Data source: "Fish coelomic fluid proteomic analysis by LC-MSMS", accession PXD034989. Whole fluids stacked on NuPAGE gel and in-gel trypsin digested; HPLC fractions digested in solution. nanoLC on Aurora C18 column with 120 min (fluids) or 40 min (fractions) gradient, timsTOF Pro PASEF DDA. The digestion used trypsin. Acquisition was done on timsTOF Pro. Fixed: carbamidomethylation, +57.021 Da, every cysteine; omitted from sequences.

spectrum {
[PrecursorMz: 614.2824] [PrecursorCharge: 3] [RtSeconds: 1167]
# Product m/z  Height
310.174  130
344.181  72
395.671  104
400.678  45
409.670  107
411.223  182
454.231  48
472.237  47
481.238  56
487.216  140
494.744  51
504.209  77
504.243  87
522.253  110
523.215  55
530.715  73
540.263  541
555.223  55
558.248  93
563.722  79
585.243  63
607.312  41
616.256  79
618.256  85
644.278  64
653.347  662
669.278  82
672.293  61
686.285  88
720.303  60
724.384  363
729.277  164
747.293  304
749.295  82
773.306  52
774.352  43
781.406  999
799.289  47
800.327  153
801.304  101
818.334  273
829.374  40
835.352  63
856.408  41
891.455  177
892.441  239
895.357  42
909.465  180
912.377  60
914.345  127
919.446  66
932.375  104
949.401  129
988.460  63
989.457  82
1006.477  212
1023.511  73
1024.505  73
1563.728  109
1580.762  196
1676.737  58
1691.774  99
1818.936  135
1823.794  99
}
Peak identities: 310.174 = y(2), 344.181 = int(IET), 409.670 = b(7)++, 411.223 = y(3), 487.216 = int(EKDN), 504.209 = b(4), 522.253 = y(4)-H2O, 530.715 = b(9)++, 540.263 = y(4), 618.256 = b(5), 653.347 = y(5), 724.384 = y(6), 729.277 = b(6)-H2O, 747.293 = b(6), 781.406 = y(7), 800.327 = b(7)-H2O, 801.304 = b(7)-NH3, 818.334 = b(7), 891.455 = y(8)-H2O, 892.441 = y(8)-NH3, 909.465 = y(8), 932.375 = b(8), 1006.477 = y(9)-NH3, 1023.511 = y(9), 1563.728 = y(14)-NH3, 1580.762 = y(14), 1691.774 = y(15)-H2O
Leading candidate: MEKDNEANQGAIETYK, probability 0.99
Modified residues: none | Formula: C76H121N21O30S | Explained intensity: 70% | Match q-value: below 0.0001 | Neutral mass: 1839.825 Da